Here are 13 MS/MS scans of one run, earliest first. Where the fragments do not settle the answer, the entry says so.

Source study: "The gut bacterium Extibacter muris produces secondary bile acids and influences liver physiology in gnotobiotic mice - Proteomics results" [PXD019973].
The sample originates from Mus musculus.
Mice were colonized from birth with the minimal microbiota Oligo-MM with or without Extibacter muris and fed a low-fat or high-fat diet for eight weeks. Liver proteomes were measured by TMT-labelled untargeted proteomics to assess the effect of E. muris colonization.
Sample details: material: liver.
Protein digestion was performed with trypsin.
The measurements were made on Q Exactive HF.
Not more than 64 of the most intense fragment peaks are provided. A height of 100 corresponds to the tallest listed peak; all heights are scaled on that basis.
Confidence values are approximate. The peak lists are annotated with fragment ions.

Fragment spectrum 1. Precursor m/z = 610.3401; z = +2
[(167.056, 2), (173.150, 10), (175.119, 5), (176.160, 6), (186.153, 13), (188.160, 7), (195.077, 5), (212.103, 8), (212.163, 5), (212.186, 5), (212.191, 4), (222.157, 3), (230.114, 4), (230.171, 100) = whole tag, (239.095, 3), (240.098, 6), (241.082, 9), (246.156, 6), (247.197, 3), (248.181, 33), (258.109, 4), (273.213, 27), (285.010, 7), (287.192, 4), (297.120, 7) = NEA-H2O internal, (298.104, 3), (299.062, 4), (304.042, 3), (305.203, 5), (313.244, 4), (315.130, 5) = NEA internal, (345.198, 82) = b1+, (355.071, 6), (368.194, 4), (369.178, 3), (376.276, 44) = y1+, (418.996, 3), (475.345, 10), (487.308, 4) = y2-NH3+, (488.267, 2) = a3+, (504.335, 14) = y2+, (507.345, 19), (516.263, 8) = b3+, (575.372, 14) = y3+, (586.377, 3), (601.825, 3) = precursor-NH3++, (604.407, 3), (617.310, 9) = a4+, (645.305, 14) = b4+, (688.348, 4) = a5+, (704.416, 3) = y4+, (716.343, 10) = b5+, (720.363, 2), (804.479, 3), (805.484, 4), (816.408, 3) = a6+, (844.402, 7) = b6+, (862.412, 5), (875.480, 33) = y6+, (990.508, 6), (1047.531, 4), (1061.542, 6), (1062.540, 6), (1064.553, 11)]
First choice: [TMT6plex]-N[Deamidated]GNEAQK[TMT6plex] (confident)
PTMs: a TMT 6/10/11-plex tag on the N-terminus, deamidation on N1 and a TMT 6/10/11-plex tag on K7
Precursor mass error: +3.8 ppm
Residues whose order the peaks leave open: G2-N3

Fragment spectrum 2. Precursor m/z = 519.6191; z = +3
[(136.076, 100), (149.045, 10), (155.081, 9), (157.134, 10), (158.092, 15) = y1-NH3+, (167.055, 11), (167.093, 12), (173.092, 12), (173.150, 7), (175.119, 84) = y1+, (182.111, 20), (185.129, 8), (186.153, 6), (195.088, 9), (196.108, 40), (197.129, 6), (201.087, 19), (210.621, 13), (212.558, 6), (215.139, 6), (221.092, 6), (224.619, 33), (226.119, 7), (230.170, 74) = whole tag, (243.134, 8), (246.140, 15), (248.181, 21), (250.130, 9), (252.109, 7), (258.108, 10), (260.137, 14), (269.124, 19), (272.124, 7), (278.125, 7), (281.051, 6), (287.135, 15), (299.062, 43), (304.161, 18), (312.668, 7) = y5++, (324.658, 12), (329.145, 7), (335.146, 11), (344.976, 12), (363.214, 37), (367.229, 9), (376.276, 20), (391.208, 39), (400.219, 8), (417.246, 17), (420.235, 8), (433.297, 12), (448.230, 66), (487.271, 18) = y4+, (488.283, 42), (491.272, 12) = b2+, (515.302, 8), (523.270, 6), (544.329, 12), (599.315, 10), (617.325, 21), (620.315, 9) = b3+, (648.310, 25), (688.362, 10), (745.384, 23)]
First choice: [TMT6plex]-NFEGRVHPNTR isolated at M+1 (unlikely)

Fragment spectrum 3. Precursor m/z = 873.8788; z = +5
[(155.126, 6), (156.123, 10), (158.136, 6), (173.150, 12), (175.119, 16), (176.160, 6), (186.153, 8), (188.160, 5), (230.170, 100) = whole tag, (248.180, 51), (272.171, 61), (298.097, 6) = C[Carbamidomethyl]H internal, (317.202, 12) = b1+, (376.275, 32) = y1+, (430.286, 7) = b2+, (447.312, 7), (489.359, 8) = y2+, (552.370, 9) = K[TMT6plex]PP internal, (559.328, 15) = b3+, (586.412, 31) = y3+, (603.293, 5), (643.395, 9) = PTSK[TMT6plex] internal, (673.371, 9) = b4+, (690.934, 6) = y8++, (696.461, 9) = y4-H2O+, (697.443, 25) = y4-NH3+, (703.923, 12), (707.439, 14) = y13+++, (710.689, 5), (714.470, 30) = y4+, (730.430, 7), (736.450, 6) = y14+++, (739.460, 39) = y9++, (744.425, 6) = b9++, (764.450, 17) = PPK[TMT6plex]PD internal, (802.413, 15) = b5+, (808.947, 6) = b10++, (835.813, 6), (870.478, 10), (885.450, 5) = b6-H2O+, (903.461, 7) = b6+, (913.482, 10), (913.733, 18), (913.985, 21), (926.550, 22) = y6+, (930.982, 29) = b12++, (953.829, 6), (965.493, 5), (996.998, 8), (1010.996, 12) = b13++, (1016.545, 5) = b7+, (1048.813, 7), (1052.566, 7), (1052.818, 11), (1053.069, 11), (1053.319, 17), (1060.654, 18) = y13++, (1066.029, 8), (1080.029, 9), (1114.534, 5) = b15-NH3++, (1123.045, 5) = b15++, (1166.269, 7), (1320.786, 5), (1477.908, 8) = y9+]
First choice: [TMT6plex]-SLENETLNK[TMT6plex]EEDC[Carbamidomethyl]HSPTSK[TMT6plex]PPK[TMT6plex]PDQPLK[TMT6plex] isolated at M+1 (confident)
PTMs: a TMT 6/10/11-plex tag on the N-terminus, a TMT 6/10/11-plex tag on K9, carbamidomethylation on C13, a TMT 6/10/11-plex tag on K19, a TMT 6/10/11-plex tag on K22 and a TMT 6/10/11-plex tag on K28
Residues whose order the peaks leave open: N8-K9, E11-D12, P16-K19, P21-K22, P23-D24

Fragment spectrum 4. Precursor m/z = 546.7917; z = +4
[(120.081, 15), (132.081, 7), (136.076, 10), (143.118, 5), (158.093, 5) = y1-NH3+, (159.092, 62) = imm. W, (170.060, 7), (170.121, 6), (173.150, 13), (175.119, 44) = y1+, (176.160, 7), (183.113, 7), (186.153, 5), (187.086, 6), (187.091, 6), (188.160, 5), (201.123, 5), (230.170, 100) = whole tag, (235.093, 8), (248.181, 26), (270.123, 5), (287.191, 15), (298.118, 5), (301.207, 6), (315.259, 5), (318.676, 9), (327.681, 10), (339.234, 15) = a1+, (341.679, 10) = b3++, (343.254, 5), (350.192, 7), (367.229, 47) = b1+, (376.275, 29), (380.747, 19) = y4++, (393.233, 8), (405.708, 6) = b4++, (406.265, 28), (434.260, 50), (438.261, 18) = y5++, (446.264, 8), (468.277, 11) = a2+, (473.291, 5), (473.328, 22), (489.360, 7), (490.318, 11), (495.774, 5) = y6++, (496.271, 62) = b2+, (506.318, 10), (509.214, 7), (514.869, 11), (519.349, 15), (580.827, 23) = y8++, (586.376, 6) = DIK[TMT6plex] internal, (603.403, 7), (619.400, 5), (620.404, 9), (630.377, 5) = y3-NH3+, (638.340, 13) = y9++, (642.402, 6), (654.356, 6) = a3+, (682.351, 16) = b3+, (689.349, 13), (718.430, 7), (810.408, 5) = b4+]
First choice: [TMT6plex]-HEWQVN[Deamidated]GLDDIK[TMT6plex]DR (confident)
PTMs: a TMT 6/10/11-plex tag on the N-terminus, deamidation on N6 and a TMT 6/10/11-plex tag on K12
Precursor mass error: +0.0 ppm
Residues whose order the peaks leave open: G7-L8, I11-D13

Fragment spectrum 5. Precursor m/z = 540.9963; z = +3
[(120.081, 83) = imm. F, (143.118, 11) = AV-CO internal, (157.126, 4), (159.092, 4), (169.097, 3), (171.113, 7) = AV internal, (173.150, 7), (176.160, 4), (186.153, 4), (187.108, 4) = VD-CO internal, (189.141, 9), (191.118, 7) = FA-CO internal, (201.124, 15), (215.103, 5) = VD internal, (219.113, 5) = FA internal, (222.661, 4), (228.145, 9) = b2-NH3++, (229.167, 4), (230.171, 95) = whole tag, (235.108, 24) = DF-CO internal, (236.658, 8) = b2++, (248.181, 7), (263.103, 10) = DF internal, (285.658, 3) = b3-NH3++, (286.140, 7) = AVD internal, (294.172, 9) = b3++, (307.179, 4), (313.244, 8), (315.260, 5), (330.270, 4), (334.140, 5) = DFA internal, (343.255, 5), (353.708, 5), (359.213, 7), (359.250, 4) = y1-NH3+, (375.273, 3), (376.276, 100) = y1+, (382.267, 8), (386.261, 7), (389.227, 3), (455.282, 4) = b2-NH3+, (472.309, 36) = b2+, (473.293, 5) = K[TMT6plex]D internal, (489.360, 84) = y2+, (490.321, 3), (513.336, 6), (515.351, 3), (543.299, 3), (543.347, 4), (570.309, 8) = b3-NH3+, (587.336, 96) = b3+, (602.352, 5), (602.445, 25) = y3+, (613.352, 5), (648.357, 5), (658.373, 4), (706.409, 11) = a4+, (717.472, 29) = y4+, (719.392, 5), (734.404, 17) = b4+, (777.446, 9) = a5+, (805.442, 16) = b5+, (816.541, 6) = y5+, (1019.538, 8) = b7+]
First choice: NK[TMT6plex]DFAVDIIK[TMT6plex] (confident)
PTMs: a TMT 6/10/11-plex tag on K2 and a TMT 6/10/11-plex tag on K10
Precursor mass error: +1.1 ppm
Residues whose order the peaks leave open: N1-K2

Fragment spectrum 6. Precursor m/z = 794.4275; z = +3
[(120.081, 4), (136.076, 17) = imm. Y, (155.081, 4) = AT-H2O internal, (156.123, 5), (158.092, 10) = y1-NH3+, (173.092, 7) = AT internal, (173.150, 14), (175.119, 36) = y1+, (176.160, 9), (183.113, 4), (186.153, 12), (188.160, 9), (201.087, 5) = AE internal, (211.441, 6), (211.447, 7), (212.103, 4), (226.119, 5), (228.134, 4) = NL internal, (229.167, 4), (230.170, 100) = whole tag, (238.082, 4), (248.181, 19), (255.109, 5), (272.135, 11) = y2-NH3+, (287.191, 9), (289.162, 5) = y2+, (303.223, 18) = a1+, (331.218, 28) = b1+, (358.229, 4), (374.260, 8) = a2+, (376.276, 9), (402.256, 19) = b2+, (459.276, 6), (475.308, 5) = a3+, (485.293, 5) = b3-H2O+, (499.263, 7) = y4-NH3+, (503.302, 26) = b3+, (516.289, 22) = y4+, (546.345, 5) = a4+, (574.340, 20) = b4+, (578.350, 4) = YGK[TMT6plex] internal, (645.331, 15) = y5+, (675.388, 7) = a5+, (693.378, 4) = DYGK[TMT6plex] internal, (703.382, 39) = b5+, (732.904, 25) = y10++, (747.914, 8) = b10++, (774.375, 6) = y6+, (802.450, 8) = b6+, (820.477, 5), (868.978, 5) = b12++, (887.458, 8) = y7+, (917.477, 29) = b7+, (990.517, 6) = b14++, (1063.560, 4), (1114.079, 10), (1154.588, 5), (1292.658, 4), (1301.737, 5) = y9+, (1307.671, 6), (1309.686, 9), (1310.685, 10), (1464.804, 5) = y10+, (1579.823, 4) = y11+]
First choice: [TMT6plex]-TATAEVDYGK[TMT6plex]LEENLNR (confident)
PTMs: a TMT 6/10/11-plex tag on the N-terminus and a TMT 6/10/11-plex tag on K10
Precursor mass error: -1.4 ppm
Residues whose order the peaks leave open: G9-K10

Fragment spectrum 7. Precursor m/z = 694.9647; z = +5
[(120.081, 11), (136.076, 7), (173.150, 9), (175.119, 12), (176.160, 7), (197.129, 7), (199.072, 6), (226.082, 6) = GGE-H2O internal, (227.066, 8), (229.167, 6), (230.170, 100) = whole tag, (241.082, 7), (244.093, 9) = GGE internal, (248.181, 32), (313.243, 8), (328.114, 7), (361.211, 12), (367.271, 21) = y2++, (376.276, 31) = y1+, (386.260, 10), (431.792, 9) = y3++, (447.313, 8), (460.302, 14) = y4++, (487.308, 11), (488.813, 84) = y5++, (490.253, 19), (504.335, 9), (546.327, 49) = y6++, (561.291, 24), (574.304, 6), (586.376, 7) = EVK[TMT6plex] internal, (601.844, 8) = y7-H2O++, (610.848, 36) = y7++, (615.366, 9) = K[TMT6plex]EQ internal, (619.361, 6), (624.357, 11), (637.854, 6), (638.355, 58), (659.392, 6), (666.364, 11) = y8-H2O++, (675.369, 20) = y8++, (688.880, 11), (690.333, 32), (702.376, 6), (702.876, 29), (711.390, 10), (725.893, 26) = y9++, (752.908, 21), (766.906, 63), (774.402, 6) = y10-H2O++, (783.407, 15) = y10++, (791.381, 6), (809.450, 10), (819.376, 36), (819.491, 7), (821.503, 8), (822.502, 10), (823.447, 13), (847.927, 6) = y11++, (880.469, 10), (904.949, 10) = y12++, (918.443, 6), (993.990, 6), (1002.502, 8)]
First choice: [TMT6plex]-M[Oxidation]EAEEVK[TMT6plex]EQINEDTEEDGGEK[TMT6plex]K[TMT6plex] isolated at M+1 (probable)
PTMs: a TMT 6/10/11-plex tag on the N-terminus, oxidation on M1, a TMT 6/10/11-plex tag on K7, a TMT 6/10/11-plex tag on K21 and a TMT 6/10/11-plex tag on K22
Residues whose order the peaks leave open: M1-I10

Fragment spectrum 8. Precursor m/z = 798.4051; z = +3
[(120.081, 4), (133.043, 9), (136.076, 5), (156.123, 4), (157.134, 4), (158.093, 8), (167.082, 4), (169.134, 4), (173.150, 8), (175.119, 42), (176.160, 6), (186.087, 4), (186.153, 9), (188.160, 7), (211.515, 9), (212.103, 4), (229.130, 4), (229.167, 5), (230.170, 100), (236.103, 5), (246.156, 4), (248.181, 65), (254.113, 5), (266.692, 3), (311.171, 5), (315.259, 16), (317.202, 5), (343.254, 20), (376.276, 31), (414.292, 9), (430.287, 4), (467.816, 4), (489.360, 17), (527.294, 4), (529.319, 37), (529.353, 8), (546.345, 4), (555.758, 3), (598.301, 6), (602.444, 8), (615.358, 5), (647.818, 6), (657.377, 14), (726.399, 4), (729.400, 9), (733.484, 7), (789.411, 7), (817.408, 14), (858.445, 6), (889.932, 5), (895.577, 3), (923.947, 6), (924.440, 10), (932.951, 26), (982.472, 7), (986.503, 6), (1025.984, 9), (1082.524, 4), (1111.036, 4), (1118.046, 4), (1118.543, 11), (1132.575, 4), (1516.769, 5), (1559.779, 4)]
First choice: no peptide assigned

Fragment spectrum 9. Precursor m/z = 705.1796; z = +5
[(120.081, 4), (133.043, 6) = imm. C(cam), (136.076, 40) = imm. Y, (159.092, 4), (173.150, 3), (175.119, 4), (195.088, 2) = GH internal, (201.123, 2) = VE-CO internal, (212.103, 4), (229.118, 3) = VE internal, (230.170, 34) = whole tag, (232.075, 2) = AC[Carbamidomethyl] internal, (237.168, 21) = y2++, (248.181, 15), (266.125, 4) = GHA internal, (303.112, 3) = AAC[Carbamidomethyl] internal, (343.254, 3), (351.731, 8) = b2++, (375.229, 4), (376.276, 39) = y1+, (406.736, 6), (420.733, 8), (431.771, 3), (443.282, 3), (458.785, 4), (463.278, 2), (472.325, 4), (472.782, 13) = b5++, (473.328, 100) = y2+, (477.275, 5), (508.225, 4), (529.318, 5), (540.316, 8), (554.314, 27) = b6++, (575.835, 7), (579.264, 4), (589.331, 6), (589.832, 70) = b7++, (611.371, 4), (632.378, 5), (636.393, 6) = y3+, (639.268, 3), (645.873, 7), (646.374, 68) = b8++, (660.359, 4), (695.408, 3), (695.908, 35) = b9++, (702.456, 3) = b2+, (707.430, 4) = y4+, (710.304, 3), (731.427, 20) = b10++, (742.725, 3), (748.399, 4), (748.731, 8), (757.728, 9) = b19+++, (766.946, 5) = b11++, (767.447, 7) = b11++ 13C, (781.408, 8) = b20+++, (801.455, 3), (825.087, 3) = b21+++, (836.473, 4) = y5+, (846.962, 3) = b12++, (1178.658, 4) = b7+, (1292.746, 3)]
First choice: [TMT6plex]-K[TMT6plex]DGGQYALVAAC[Carbamidomethyl]AAGGQGHAMIVEAYPK[TMT6plex] isolated at M+1 (confident)
PTMs: a TMT 6/10/11-plex tag on the N-terminus, a TMT 6/10/11-plex tag on K1, carbamidomethylation on C12 and a TMT 6/10/11-plex tag on K28
Residues whose order the peaks leave open: K1-D2, G3-Q5, A13-H19, I22-V23

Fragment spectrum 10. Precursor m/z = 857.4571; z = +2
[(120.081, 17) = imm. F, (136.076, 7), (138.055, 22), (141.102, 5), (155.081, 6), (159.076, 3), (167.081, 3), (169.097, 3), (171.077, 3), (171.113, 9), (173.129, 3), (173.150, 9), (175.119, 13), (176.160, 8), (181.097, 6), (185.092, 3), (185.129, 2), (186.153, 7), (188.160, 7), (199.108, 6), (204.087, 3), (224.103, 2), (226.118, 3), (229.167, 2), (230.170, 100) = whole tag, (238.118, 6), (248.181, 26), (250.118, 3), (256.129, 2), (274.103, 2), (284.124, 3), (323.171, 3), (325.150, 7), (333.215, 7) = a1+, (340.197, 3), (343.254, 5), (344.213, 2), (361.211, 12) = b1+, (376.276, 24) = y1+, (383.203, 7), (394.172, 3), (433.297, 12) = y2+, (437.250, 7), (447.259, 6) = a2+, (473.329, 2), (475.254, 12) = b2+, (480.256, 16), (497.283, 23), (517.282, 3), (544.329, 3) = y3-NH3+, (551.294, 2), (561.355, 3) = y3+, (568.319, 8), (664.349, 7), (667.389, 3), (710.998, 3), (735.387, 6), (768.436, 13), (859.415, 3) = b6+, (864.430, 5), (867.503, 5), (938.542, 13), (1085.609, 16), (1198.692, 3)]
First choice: [TMT6plex]-MNPQ[Deamidated]SAFFQGK[TMT6plex] (likely); or [TMT6plex]-MN[Deamidated]PQSAFFQGK[TMT6plex] (unlikely)
The doubt is over which residue is modified.

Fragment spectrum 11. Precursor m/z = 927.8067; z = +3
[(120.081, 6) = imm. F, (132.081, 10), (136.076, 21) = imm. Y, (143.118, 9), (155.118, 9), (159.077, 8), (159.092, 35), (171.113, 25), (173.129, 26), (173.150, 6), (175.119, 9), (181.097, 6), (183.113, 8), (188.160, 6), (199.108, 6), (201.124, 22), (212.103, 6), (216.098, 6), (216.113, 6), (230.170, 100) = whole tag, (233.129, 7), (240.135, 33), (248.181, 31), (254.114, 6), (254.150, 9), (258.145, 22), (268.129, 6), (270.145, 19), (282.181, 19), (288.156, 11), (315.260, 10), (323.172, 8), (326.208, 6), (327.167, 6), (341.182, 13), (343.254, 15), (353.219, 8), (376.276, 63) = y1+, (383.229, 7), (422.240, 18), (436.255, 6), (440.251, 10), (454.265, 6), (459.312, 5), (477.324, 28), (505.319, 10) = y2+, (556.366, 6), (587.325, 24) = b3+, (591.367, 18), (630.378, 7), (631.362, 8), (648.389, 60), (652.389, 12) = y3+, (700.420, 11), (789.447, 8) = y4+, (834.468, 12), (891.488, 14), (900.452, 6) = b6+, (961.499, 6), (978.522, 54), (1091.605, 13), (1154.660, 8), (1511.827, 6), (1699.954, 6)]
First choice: [TMT6plex]-ELDPTN[Deamidated]MTYITNQAAVHFEK[TMT6plex] (likely)

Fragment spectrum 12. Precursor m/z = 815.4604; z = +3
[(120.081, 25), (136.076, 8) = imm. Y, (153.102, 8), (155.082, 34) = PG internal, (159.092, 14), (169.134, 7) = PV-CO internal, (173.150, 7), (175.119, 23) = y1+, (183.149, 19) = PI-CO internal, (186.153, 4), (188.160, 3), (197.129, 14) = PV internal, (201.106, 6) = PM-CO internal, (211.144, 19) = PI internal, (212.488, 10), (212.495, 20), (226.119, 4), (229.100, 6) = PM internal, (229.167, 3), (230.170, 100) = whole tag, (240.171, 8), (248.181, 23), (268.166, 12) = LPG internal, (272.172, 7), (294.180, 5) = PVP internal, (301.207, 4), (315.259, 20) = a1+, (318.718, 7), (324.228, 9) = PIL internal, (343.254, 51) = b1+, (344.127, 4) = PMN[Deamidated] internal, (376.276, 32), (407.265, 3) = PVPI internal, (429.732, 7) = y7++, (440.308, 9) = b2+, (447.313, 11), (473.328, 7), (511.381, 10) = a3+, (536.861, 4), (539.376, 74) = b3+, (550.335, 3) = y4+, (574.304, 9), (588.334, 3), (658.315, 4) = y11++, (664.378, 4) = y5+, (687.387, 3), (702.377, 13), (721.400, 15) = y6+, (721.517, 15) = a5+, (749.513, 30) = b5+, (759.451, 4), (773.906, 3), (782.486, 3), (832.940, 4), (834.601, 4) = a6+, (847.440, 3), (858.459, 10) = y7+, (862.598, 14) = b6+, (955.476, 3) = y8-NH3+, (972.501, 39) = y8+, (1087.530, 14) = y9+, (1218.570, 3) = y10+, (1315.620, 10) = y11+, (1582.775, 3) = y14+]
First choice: [TMT6plex]-IPVPILPGLPMN[Deamidated]NHGNYIVR (confident)
PTMs: a TMT 6/10/11-plex tag on the N-terminus and deamidation on N12
Precursor mass error: -0.8 ppm
Residues whose order the peaks leave open: P4-I5, P7-L9, Y17-V19

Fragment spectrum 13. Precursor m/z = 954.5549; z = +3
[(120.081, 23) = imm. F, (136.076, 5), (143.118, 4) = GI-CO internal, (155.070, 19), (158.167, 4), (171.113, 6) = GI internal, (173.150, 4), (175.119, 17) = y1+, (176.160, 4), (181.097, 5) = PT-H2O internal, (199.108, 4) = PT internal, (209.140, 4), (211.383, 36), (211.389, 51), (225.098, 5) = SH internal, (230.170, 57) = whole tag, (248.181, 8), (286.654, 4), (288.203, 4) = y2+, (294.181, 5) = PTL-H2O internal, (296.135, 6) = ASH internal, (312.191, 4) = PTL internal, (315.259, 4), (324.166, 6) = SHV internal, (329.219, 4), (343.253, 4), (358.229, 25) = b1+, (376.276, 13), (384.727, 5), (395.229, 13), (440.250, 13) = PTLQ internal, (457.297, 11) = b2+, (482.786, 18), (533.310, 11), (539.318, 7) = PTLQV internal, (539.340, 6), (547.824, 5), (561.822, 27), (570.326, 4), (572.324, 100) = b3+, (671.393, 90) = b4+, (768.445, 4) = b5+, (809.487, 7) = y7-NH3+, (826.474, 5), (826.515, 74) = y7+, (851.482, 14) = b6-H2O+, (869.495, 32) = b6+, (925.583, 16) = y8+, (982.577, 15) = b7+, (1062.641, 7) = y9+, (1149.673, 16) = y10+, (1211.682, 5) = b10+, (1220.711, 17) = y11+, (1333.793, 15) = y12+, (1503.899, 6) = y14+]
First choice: [TMT6plex]-QVDVPTLTGAFGILASHVPTLQVLR (confident)
PTMs: a TMT 6/10/11-plex tag on the N-terminus
Precursor mass error: +1.8 ppm
Residues whose order the peaks leave open: T8-A10, G12-I13, P19-V23